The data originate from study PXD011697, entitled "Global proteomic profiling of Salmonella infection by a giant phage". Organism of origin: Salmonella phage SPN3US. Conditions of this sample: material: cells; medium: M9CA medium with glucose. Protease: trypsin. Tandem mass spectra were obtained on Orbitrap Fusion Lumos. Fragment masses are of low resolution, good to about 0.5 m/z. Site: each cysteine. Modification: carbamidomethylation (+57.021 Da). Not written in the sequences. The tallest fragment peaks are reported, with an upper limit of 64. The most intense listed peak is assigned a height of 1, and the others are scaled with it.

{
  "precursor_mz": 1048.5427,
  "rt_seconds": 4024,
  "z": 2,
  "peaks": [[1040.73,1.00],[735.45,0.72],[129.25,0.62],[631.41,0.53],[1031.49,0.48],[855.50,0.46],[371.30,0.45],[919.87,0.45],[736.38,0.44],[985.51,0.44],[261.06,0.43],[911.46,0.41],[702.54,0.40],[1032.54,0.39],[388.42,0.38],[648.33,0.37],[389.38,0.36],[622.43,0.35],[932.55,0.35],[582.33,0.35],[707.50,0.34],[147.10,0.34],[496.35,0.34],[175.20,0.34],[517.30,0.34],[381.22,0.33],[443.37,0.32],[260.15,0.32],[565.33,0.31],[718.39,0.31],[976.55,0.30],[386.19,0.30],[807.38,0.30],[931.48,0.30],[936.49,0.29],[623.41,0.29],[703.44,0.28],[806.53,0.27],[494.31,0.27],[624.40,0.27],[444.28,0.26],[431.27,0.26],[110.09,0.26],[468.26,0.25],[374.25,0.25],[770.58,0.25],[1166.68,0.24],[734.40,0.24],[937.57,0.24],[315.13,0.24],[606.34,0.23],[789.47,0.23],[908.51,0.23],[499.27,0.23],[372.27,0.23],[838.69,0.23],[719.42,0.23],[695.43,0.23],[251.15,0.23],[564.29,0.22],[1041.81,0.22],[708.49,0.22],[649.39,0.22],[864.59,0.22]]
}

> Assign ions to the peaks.
147.10 y(1), 260.15 y(2), 388.42 y(3), 517.30 y(4), 631.41 y(5), 702.54 y(6), 931.48 y(8), 371.30 b(3), 622.43 b(5), 735.45 b(6), 806.53 b(7), 129.25 y(1)-H2O, 499.27 y(4)-H2O, 468.26 b(4)-NH3, 789.47 b(7)-NH3, 707.50 a(6), 110.09 immonium H, 736.38 b(6) M+1

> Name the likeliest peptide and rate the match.
KLENHLAEMVTQANEQLK
Posterior probability: 99%

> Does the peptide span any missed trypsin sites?
The sequence shows 1: after K1.

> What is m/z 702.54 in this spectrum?
m/z 702.54 corresponds to y(6), i.e. the last 6 residues (ANEQLK), charge 1+.